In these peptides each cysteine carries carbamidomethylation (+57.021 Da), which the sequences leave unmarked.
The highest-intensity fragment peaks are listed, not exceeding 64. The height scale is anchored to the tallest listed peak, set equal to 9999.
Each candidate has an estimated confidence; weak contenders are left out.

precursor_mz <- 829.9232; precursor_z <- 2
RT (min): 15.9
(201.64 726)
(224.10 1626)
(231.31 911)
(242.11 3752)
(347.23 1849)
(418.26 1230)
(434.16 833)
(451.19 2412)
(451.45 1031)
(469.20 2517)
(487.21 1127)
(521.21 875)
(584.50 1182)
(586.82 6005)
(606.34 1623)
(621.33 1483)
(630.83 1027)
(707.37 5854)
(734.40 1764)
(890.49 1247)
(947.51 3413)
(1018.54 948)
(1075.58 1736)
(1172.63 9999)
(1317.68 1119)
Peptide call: TGSPGSPGAGGVQSTAK[Lactyl]K
Reliability: strong
Modified residues: lactylation on K17
Molecular formula: C68H115N21O27
Mass error: +2.8 ppm
Explained intensity: 82%
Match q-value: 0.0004
Fragment matches: 1172.63 y12+ | 586.82 y12++ | 707.37 y15++ | 242.11 internal GSP | 947.51 y9+ | 469.20 b6-H2O+ | 347.23 y2+ | 734.40 y6+ | 1075.58 y11+ | 224.10 internal GSP-H2O | 606.34 y5+ | 621.33 y13-H2O++ | 890.49 y8+ | 418.26 y3+ | 487.21 b6+ | 1018.54 y10+

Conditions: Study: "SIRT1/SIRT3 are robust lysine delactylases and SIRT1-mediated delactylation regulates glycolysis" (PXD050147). The biological source of the sample is Homo sapiens. Experimental condition: strain: HepG2; material: cells; health: hepatoblastoma; genotype: SIRT1 knockout; extract: lysine lactylation peptide enrichment (pan anti-Kla). The proteins had been digested by trypsin. Fragmentation was carried out by HCD, with Q Exactive HF as the instrument.